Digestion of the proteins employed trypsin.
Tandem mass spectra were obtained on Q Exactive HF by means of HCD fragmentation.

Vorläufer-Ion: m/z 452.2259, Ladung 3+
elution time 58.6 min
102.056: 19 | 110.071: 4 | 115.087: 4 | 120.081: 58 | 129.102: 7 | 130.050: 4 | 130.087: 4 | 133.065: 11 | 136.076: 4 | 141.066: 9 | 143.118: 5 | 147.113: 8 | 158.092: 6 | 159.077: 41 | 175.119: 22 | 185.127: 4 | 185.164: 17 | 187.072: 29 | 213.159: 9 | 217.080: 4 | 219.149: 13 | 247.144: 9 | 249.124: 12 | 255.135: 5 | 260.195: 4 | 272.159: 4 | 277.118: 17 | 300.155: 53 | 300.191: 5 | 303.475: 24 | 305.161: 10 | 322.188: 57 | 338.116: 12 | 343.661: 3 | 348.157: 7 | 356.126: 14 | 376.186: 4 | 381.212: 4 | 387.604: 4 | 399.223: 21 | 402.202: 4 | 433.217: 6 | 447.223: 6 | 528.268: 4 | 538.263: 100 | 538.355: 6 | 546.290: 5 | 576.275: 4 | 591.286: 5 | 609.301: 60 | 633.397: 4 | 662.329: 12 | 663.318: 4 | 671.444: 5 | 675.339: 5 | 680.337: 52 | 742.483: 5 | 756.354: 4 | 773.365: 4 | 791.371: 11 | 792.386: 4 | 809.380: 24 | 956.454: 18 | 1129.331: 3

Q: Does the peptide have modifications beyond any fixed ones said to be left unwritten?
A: No modifications to list.

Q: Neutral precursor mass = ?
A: 1353.656 Da [(m/z − 1.00728) × 3].

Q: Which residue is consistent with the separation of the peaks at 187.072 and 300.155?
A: Gap of 113.083 observed, consistent with residue mass 113.084 for leucine or isoleucine (L/I).

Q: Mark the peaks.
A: 175.12 y1, 322.19 y2, 538.26 y4, 609.30 y5, 680.34 y6, 809.38 y7, 956.45 y8, 528.27 y9^2, 187.07 b2, 300.16 b3, 399.22 b4, 546.29 b5, 675.34 b6, 158.09 y1-NH3, 305.16 y2-NH3, 433.22 y3-H2O, 591.29 y5-H2O, 662.33 y6-H2O, 663.32 y6-NH3, 791.37 y7-H2O, 381.21 b4-H2O, 159.08 a2, 272.16 a3, 185.13 internal AL, 185.16 internal LV-CO, 213.16 internal LV, 217.08 internal SE, 219.15 internal VF-CO, 247.14 internal VF, 249.12 internal FE-CO, 277.12 internal FE, 348.16 internal FEA, 376.19 internal VFE, 447.22 internal VFEA, 102.06 imm. E, 120.08 imm. F

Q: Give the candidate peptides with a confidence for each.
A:
- DALVFEAASEFR, probability 99%